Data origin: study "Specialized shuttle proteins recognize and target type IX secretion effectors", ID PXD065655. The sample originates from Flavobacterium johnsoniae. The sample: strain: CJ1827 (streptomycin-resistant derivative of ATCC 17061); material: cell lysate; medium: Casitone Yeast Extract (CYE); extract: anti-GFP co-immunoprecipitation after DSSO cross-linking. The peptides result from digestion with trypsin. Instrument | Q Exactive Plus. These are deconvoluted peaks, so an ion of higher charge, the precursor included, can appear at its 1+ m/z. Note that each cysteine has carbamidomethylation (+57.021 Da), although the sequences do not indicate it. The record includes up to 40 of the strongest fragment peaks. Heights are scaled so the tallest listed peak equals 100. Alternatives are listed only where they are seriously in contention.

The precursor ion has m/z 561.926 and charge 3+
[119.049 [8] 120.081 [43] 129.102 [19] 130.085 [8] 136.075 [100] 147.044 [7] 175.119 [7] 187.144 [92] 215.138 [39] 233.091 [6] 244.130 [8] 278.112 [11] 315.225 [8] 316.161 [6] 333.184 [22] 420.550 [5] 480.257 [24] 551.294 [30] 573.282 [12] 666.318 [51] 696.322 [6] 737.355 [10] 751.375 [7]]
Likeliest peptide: TIELDNM(+15.99)NADAFTGR (99%)
PTMs: oxidation on M7 | Molecular formula: C69H110N20O27S | Bonds covered: 7 of 14 | Source protein: Tetratricopeptide repeat-containing protein (SAMN05444388_10337, A0A1M5KDX1) | Position in protein: 81-95 | Species: Flavobacterium johnsoniae
Peak assignments:
175.119	y1
333.184	y3
480.257	y4
551.294	y5
666.318	y6
737.355	y7
215.138	b2
316.161	y3-NH3
187.144	a2
120.081	imm. F